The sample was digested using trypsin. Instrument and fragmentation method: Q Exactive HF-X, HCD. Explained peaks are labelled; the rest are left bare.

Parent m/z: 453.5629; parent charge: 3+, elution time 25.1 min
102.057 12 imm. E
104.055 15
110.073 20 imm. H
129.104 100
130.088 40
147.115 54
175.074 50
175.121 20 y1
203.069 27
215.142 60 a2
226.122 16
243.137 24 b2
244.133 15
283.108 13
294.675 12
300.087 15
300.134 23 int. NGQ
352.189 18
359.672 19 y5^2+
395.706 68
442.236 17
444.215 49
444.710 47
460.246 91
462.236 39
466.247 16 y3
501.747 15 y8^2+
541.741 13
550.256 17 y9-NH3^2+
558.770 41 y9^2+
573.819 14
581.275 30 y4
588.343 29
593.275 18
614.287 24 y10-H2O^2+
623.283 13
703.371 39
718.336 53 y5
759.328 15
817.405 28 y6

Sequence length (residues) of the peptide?
A total of 11 residues.

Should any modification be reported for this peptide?
No reportable modification.

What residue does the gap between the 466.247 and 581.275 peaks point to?
The residue matching the gap of 115.028 is aspartate (D), residue mass 115.027.

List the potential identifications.
LENGQVHDQYR [0.90]

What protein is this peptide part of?
Glycoside hydrolase family 1 protein (KIJ07_00780, A0ABS7V1M9, Leuconostoc gelidum), residues 393 to 403; number of other genes with the same peptide: 3.

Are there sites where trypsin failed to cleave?
The peptide contains none.